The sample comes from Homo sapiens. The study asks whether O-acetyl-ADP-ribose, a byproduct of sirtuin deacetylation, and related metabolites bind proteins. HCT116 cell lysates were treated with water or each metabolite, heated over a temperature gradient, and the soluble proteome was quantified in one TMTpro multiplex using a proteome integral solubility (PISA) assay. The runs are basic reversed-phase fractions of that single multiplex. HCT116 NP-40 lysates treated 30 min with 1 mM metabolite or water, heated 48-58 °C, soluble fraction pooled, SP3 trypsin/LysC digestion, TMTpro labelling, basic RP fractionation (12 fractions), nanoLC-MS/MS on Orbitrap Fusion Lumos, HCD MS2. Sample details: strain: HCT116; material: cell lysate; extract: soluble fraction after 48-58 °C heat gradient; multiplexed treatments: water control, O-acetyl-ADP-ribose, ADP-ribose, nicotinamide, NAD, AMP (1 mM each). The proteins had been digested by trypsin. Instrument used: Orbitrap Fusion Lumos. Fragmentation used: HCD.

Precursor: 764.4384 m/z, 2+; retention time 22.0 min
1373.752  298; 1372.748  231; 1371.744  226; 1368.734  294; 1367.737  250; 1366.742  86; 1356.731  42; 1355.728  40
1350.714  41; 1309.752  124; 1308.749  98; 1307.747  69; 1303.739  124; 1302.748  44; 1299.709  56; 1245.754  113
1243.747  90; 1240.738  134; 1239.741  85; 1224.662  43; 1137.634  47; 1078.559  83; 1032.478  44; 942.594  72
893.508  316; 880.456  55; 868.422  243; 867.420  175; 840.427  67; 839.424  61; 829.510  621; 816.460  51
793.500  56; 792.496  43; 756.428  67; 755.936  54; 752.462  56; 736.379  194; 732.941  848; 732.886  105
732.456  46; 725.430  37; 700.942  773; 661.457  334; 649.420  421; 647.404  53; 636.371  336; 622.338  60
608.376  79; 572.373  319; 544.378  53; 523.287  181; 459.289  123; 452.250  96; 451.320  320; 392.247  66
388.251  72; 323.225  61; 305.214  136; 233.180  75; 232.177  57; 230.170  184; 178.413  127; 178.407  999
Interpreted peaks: y1 451.320, y3 661.457, y4 792.496, b1 392.247, b3 622.338, b4 736.379, b5 867.420, a5 839.424, tag ion 305.214
Ranked matches:
1. [TMTpro]-STENMPIK[TMTpro], 65%